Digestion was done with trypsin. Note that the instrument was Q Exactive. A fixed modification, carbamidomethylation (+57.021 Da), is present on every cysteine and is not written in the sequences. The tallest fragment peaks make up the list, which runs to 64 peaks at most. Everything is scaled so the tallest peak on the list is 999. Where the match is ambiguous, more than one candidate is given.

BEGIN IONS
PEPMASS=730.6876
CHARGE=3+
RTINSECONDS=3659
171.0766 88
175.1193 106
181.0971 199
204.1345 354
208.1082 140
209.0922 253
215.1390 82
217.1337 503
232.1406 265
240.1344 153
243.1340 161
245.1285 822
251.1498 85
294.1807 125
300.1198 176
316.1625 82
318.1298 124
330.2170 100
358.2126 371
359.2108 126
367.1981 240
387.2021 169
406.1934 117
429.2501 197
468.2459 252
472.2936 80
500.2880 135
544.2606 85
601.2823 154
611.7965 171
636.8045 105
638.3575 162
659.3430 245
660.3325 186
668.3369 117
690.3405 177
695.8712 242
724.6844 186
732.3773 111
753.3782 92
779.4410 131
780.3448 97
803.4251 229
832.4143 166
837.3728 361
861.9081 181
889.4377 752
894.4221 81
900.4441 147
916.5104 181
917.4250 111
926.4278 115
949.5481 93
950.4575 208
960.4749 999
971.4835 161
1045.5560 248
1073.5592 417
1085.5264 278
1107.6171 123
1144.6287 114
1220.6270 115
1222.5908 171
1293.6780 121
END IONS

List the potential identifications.
QPIESANDIHNAFDGITYGK 99%

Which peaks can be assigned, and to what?
y2 at 204.1345, b2-H2O at 208.1082, b2-NH3 at 209.0922, y3 at 367.1981, b4 at 468.2459, b10-H2O²⁺ at 544.2606, b11-H2O²⁺ at 601.2823, y11²⁺ at 611.7965, b12-H2O²⁺ at 636.8045, y6 at 638.3575, y12²⁺ at 668.3369, parent-H2O³⁺ at 724.6844, y7 at 753.3782, b8-H2O at 837.3728, b16²⁺ at 861.9081, y8 at 900.4441, y17-H2O²⁺ at 917.4250, y17²⁺ at 926.4278, b9-H2O at 950.4575, y9 at 971.4835, y10 at 1085.5264, y11 at 1222.5908
Looks chimeric with: AAPFIAGTAALEDGR/2 at m/z 730.38, with y1 at 175.1193, y2 at 232.1406, b3 at 240.1344, b4 at 387.2021, b5 at 500.2880, y6 at 660.3325, y8 at 832.4143, y9 at 889.4377, y10 at 960.4749, y11 at 1073.5592, y12 at 1220.6270